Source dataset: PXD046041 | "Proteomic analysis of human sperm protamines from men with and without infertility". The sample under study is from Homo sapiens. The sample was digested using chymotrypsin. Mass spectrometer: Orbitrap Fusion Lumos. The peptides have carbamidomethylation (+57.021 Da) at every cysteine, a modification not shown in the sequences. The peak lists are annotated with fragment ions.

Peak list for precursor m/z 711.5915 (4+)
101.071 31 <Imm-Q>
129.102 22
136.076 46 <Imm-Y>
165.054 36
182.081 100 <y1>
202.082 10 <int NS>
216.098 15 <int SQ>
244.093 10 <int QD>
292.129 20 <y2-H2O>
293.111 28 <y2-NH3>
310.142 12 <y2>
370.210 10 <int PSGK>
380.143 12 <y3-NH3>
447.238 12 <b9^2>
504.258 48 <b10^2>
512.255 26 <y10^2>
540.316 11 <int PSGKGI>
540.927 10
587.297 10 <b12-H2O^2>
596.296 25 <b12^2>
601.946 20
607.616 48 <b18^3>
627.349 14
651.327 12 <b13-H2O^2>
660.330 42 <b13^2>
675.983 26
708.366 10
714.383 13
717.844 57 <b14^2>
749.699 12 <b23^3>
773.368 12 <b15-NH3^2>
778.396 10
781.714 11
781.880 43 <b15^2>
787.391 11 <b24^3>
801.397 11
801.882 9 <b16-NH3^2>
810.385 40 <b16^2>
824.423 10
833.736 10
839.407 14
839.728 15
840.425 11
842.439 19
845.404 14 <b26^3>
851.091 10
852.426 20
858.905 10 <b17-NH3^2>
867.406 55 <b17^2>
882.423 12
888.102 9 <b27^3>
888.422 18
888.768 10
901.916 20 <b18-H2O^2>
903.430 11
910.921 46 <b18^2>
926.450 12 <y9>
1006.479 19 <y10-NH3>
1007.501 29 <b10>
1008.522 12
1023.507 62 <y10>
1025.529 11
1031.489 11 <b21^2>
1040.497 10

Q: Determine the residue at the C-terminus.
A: Tyrosine (Y)

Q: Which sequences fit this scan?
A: GGKAHRGTQNPSQDQGNSPSGKGISSQY, 0.99